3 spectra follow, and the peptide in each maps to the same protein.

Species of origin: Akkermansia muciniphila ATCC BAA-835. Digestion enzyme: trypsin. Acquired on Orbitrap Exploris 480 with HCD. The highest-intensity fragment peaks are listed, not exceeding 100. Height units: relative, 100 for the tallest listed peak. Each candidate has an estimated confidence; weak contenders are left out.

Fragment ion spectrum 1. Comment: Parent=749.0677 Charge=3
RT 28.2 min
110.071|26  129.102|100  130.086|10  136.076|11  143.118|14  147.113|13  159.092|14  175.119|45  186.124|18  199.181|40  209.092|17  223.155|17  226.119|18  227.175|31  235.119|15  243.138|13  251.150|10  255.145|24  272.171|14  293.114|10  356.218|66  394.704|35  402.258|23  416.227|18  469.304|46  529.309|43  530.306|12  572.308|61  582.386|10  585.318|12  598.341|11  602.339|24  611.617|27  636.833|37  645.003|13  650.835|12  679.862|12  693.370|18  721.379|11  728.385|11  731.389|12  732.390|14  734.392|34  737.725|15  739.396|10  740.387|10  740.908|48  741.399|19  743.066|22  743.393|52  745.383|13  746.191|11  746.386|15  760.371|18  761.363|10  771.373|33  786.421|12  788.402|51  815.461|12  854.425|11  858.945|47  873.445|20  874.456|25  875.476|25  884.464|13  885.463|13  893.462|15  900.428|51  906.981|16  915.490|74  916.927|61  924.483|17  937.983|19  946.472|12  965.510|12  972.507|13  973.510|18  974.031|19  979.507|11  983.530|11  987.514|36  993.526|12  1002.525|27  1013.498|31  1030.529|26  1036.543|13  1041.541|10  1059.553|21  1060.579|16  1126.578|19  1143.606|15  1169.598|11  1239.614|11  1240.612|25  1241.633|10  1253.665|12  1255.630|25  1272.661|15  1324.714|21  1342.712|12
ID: STARPAFNTIWVRTDSAVPR
How sure: confident
Annotation: y16++ = 915.490, prec-NH3+++ = 743.393, b15++ = 858.945, y1+ = 175.119, y5+ = 529.309, b18++ = 987.514, y2-NH3+ = 255.145, prec-H2O+++ = 743.066, b10+ = 1059.553, b17++ = 937.983, y3++ = 186.124, b4+ = 416.227, y16-NH3++ = 906.981, b16-H2O++ = 893.462, W immonium = 159.092, y2+ = 272.171, y8-NH3+ isotope = 885.463, y7+ = 745.383, y8-NH3+ = 884.464, b9+ = 946.472, y17++ = 993.526, b7+ = 731.389, y10-NH3+ = 1169.598, y9-NH3+ = 983.530, b10-H2O+ = 1041.541
Apparently also in the isolation window: LIELIEGEAERAR, charge 2, m/z 749.92; its peaks: b2+ = 227.175, b3+ = 356.218, y3+ = 402.258, b4+ = 469.304, b5+ = 582.386, y5+ = 602.339, y7+ = 788.402, y9+ = 1030.529, y10+ = 1143.606, y11+ = 1272.661, b12+ = 1324.714

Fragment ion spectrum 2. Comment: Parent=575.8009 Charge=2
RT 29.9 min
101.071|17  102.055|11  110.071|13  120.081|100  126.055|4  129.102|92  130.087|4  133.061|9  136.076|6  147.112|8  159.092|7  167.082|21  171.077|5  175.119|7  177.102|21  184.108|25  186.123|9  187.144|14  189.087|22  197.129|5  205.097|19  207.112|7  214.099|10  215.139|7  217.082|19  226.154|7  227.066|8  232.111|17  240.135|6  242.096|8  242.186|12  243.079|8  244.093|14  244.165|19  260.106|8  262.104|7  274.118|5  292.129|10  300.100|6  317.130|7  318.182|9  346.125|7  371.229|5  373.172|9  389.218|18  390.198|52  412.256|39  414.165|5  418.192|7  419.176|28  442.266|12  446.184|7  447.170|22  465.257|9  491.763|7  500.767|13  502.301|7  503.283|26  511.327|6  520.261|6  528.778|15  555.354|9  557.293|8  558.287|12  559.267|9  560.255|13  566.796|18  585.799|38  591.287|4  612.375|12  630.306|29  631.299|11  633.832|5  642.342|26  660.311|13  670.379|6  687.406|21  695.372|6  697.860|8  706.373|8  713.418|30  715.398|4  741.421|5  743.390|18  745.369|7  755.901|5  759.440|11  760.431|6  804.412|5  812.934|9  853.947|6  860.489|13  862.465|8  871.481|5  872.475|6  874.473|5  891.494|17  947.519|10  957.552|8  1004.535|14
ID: QMGFLAIKEN
How sure: confident
Annotation: F immonium = 120.081, y3+ = 390.198, b6-H2O+ = 630.306, y4+ = 503.283, b4-NH3+ = 447.170, y6+ = 687.406, b7-H2O+ = 743.390, GFLA internal = 389.218, prec-H2O++ = 566.796, a1+ = 101.071, a2+ = 232.111, y8+ = 891.494, y2-H2O+ = 244.093, b5-NH3+ = 560.255, b9-H2O++ = 500.767, AIKE internal = 442.266, E immonium = 102.055, GFL internal = 318.182, y3-NH3+ = 373.172, y1+ = 133.061, b5-H2O+ = 559.267, b2-H2O+ = 242.096, b2+ = 260.106, y5-NH3+ = 557.293, b2-NH3+ = 243.079, b4-H2O+ = 446.184, y2+ = 262.104, b3+ = 317.130, b3-NH3+ = 300.100, b8-NH3+ = 872.475, y6-NH3+ = 670.379, y8-NH3+ = 874.473, IKE internal = 371.229, b8-H2O+ = 871.481

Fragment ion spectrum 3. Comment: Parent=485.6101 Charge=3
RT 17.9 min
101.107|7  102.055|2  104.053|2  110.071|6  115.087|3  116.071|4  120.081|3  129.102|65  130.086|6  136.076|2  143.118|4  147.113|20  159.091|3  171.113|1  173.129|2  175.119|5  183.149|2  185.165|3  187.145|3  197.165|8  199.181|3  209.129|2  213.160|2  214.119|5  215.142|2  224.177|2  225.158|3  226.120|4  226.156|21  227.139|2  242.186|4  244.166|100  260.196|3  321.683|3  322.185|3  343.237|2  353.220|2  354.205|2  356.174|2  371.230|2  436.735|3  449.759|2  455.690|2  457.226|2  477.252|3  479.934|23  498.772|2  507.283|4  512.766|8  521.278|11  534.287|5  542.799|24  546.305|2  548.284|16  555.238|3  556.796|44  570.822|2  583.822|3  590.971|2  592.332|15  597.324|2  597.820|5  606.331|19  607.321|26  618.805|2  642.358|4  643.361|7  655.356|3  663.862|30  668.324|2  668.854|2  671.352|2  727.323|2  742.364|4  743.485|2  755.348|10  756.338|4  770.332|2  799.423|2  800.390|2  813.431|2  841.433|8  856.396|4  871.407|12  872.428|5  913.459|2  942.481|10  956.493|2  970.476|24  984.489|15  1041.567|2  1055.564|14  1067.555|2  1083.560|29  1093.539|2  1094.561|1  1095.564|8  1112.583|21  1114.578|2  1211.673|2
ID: KLEWARGEAAVPK
How sure: confident
Annotation: y2+ = 244.166, y1-H2O+ = 129.102, b10++ = 556.796, y12++ = 663.862, y11++ = 607.321, y10++ = 542.799, prec-NH3+++ = 479.934, y2-H2O+ = 226.156, b10+ = 1112.583, y1+ = 147.113, b11++ = 606.331, b10-NH3++ = 548.284, b9++ = 521.278, b10-NH3+ = 1095.564, b9-NH3++ = 512.766, a1+ = 101.107, y1-NH3+ = 130.086, b11-NH3++ = 597.820, y10-NH3++ = 534.287, AV-CO internal = 143.118, b2+ = 242.186, b2-NH3+ = 225.158, W immonium = 159.091, y12-NH3++ = 655.356, y3+ = 343.237, y10-NH3+ = 1067.555, E immonium = 102.055, y2-NH3+ = 227.139, b2-H2O+ = 224.177, y9++ = 449.759, b3-NH3+ = 354.205, b3+ = 371.230, b3-H2O+ = 353.220, y6-NH3+ = 597.324, AV internal = 171.113

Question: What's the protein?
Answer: DUF1573 domain-containing protein (Amuc_0191, B2UM86).

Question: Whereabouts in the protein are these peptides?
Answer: KLEWARGEAAVPK (131-143), STARPAFNTIWVRTDSAVPR (188-207), QMGFLAIKEN (211-220).

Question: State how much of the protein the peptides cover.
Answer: Covered residues: 43/220 (20%).